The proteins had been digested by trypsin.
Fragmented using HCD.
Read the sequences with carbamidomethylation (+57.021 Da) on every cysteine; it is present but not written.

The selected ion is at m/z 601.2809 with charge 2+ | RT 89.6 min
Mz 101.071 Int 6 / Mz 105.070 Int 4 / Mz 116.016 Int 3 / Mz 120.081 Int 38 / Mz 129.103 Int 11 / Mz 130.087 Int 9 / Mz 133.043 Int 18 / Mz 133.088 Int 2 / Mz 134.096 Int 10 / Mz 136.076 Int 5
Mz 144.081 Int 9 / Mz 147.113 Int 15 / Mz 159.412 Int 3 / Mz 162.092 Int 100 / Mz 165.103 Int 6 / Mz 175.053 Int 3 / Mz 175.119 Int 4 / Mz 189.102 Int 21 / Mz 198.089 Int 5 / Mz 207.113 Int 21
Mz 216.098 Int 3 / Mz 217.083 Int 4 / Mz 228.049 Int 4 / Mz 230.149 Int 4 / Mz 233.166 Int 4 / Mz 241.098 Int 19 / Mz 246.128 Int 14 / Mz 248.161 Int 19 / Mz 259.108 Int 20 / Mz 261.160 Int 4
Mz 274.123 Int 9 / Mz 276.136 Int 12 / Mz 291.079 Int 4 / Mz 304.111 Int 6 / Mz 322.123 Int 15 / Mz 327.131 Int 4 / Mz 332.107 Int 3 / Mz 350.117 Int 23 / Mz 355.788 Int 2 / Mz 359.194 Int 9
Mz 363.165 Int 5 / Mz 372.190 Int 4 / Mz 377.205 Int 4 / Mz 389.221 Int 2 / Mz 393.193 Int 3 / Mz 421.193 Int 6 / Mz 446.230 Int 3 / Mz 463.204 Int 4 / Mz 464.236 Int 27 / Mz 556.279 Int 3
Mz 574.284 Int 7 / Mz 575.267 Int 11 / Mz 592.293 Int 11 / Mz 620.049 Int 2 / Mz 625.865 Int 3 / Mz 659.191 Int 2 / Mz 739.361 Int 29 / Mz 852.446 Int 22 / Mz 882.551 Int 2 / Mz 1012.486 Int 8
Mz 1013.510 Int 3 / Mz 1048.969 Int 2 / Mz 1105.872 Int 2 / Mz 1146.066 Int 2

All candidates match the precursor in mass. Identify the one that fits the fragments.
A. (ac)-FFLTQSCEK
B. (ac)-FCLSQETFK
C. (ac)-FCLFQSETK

C, (ac)-FCLFQSETK.

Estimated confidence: 0.99
Ion assignments: 162.092 = a1 | 120.081 = imm(F) | 739.361 = y6 | 464.236 = y4 | 350.117 = b2 | 852.446 = y7 | 248.161 = y2 | 133.043 = imm(C(cam)) | 147.113 = y1 | 322.123 = a2 | 246.128 = internal-CL-CO | 276.136 = internal-FQ | 592.293 = y5 | 129.103 = y1-H2O | 575.267 = y5-NH3 | 274.123 = internal-CL | 359.194 = y3-H2O | 130.087 = y1-NH3 | 1012.486 = y8 | 574.284 = y5-H2O | 101.071 = imm(Q) | 421.193 = internal-CLF | 198.089 = internal-QS-H2O | 363.165 = internal-FQS | 233.166 = internal-LF-CO | 230.149 = y2-H2O | 463.204 = b3 | 217.083 = internal-SE | 377.205 = y3 | 261.160 = internal-LF | 216.098 = internal-QS | 332.107 = b2-H2O | 389.221 = internal-LFQ